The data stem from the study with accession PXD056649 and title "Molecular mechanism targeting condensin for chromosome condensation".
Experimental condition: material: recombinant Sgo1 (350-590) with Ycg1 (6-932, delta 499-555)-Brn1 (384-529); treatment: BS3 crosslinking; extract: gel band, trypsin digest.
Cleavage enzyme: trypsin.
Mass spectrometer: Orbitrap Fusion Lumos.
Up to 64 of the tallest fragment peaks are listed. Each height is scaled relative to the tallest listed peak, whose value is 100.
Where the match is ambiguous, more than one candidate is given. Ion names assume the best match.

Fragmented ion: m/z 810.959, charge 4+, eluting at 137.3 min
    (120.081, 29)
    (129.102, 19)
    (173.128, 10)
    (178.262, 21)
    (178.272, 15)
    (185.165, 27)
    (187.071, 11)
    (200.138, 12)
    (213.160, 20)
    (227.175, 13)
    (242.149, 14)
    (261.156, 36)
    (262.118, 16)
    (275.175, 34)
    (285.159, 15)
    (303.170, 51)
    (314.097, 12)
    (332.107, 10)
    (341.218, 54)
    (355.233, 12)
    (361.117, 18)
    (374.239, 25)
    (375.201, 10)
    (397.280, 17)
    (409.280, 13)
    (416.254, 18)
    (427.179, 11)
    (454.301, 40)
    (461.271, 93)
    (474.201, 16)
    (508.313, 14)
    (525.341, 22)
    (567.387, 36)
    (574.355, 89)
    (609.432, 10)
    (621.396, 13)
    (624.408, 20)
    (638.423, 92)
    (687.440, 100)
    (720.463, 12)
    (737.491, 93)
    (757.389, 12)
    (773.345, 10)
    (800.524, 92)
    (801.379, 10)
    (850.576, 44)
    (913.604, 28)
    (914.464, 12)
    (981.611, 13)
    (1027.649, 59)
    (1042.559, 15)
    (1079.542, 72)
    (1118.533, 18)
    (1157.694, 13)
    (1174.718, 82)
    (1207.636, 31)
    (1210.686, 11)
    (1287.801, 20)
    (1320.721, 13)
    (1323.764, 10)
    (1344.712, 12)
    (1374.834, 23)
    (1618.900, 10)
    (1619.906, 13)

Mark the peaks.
{"120.081": "immonium F", "129.102": "y1-H2O", "185.165": "a2", "187.071": "internal GE", "213.160": "b2", "227.175": "internal LL", "242.149": "internal LQ", "261.156": "y2", "262.118": "internal FN", "314.097": "internal DES-H2O", "332.107": "internal DES", "341.218": "b3", "355.233": "internal LQL", "361.117": "internal MDN", "374.239": "y3", "375.201": "internal LFN", "397.280": "internal LLAV", "454.301": "b4", "461.271": "y4", "474.201": "internal IMDN", "567.387": "b5", "574.355": "y5", "621.396": "b6-NH3", "638.423": "b6", "687.440": "y6", "720.463": "b7-NH3", "737.491": "b7", "800.524": "y7", "850.576": "b8", "913.604": "y8", "981.611": "b9", "1027.649": "y9", "1157.694": "y10-NH3", "1174.718": "y10", "1210.686": "b11", "1287.801": "y11", "1323.764": "b12", "1374.834": "y12", "1618.900": "y14", "1619.906": "y14 iso1"}

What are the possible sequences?
VLQLLAVIMDNIGEIDESLFNLLILSLNK
Assignment confidence: confident
Close rivals: nothing close

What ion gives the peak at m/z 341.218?
The annotation at m/z 341.218 is b3, which stands for the first 3 residues (VLQ), charge 1+.

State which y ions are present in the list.
y2, y3, y4, y5, y6, y7, y8, y9, y10, y11, y12 and y14.